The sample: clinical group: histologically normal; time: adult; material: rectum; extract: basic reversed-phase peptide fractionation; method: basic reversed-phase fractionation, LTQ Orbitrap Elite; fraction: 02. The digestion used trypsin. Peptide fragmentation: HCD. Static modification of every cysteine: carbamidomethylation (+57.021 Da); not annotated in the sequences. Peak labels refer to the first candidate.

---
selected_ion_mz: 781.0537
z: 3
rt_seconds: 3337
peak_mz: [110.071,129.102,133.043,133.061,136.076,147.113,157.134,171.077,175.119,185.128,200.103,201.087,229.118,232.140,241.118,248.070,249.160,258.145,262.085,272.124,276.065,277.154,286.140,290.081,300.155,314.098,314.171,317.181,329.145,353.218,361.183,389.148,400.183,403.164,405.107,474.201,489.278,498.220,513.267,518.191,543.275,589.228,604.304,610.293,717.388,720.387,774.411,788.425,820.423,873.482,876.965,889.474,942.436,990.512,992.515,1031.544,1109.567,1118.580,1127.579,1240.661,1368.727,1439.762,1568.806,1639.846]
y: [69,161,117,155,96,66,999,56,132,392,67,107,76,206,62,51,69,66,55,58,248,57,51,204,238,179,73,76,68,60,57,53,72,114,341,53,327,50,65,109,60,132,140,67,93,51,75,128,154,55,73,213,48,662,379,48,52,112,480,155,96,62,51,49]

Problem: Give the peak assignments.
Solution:
| m/z | ion |
|---|---|
| 110.071 | imm(H) |
| 133.043 | imm(C(cam)) |
| 157.134 | a2 |
| 175.119 | y1 |
| 185.128 | b2 |
| 200.103 | internal AQ |
| 201.087 | internal AE |
| 229.118 | internal LD |
| 232.140 | y2 |
| 248.070 | internal DC-CO |
| 258.145 | internal KE |
| 262.085 | internal CE-CO |
| 272.124 | internal AEA |
| 276.065 | internal DC |
| 290.081 | internal CE |
| 300.155 | b3 |
| 314.171 | internal ELA |
| 329.145 | internal EAQ |
| 361.183 | y3 |
| 389.148 | internal LDC |
| 400.183 | internal AEAQ |
| 403.164 | internal CEL |
| 405.107 | internal DCE |
| 474.201 | internal CELA |
| 489.278 | y4 |
| 518.191 | internal LDCE |
| 589.228 | b5 |
| 604.304 | y5 |
| 717.388 | y6 |
| 720.387 | y13^2 |
| 788.425 | y7 |
| 820.423 | y15^2 |
| 876.965 | y16^2 |
| 889.474 | y8 |
| 990.512 | y9 |
| 1109.567 | y10-H2O |
| 1127.579 | y10 |
| 1240.661 | y11 |
| 1368.727 | y12 |
| 1439.762 | y13 |
| 1568.806 | y14 |
| 1639.846 | y15 |

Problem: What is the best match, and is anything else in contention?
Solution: ALDCELAEAQLHTTAIDKEGR
ID confidence: almost certain

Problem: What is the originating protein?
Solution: E3 ubiquitin-protein ligase UBR1 (UBR1, Q8IWV7), residues 248 to 268.

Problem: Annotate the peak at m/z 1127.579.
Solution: At m/z 1127.579 the ion is y10, which denotes the last 10 residues (HTTAIDKEGR), charge 1+.

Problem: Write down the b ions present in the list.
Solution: b2, b3 and b5.